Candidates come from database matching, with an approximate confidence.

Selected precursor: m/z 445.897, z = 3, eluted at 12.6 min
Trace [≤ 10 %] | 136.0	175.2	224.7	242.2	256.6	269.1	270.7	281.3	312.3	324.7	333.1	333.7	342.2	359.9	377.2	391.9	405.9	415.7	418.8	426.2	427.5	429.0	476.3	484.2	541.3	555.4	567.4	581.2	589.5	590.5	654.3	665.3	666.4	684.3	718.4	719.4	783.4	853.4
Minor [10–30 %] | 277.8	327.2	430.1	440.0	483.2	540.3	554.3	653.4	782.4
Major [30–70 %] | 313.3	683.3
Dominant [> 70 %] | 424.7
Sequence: [TMT6plex]-M[Oxidation]YIEAGNHR
Chance of being right: 0.99
Runners-up: nothing close
Molecular formula: C54[13C]4H91N16[15N]O17S
Monoisotopic mass: 1334.6604 Da
Explained intensity: 54%
Protein match: Antiviral innate immune response effector IFIT1 (IFIT1, P09914)
Protein's organism: Homo sapiens
Stretches of unproven order: H8-R9
What each peak is:
- y4^2+, 242.2
- y5^2+, 277.8
- y2, 312.3
- b3^2+, 327.2
- y6-18^2+, 333.1
- y6^2+, 342.2
- b1, 377.2
- b4^2+, 391.9
- y3, 426.2
- precursor-18^3+, 440.0
- y4, 483.2
- y4 13C, 484.2
- b2, 540.3
- b2 13C, 541.3
- y5, 554.3
- y5 13C, 555.4
- b3, 653.4
- b3 13C, 654.3
- y6-18, 665.3
- y6, 683.3
- y6 13C, 684.3
- b4, 782.4
- b4 13C, 783.4

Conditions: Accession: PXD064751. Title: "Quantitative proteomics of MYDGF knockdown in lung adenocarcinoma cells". organism=Homo sapiens. Protein digestion was performed with trypsin. Peptides were fragmented with CID and the spectra were recorded on Orbitrap Fusion Lumos. Fragment m/z values are accurate only to about 0.5.